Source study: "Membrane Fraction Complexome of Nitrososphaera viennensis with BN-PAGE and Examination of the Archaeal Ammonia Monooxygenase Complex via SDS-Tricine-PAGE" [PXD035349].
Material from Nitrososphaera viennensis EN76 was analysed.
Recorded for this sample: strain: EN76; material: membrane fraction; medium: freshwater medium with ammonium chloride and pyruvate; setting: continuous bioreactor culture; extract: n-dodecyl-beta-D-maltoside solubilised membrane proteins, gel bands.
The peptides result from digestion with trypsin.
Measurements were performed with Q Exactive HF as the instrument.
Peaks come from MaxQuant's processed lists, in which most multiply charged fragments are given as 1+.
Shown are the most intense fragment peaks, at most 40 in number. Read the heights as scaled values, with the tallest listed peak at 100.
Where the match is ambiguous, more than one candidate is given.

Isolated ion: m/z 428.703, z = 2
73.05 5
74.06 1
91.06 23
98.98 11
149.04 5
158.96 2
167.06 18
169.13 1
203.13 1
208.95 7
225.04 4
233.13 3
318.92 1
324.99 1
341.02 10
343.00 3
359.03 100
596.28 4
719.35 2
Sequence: M[Oxidation]ISYGNR
Chance of being right: 0.60
Matched peaks:
233.13 a2
596.28 y5